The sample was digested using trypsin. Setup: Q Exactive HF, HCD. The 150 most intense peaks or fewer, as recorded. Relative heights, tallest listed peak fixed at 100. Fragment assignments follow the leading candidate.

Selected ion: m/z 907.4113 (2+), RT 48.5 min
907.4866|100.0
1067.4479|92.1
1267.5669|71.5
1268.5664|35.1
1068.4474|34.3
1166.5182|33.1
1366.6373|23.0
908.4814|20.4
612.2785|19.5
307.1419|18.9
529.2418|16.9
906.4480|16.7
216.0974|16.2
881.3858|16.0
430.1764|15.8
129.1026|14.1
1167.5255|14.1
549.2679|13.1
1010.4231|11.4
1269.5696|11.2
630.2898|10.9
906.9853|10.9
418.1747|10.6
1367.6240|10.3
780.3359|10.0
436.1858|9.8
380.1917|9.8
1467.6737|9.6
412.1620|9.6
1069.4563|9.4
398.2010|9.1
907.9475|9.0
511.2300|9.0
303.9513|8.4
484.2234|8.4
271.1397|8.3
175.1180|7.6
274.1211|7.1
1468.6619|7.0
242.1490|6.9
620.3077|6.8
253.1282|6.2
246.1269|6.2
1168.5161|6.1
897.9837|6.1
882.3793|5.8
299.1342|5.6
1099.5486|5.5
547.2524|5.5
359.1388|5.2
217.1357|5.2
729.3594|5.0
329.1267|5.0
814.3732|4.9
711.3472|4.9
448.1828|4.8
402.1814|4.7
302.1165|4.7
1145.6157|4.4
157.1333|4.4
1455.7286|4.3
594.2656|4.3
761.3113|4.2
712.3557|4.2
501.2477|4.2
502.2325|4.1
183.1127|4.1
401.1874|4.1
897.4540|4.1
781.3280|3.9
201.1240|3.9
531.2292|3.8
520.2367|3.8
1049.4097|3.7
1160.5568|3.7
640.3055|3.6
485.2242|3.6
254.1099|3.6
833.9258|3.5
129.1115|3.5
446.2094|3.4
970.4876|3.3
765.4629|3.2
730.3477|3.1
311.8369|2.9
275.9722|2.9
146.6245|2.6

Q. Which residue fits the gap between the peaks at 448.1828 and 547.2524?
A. A gap of 99.0696 fits valine (V), residue mass 99.0684.

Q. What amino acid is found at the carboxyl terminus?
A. Lysine, written K.

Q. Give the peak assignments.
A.
mz,ion
307.14,y2 +C(+57.02)K
436.19,y3 +E
549.27,y4 +L
620.31,y5 +A
780.34,y6 +C(+57.02)
881.39,y7 +T
1010.42,y8 +E
1067.45,y9 +G
1166.52,y10 +V
1267.57,y11 +T
1366.64,y12 +V
1467.67,y13 +T
216.10,b3 +AGS
448.18,b5 +MT
547.25,b6 +V
129.10,y1-H2O
418.17,y3-H2O
329.13,b4-H2O
430.18,b5-H2O
529.24,b6-H2O
630.29,b7-H2O
729.36,b8-H2O
183.11,TV-H2O internal
201.12,TV internal
446.21,TC(+57.02)AL internal
1068.45,y9 isotope
1069.46,y9 2nd isotope
1167.53,y10 isotope
1268.57,y11 isotope
1269.57,y11 2nd isotope

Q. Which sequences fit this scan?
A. AGSMTVTVGETC(+57.02)ALEC(+57.02)K, near certain, 99%

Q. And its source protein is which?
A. Titin (Ttn, A2ASS6), residues 6598 to 6614.

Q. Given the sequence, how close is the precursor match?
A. Taking 907.4101 as the calculated m/z, the error equals +1.3 ppm.

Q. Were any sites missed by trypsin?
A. No site was missed.

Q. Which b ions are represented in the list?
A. b3, b5 and b6.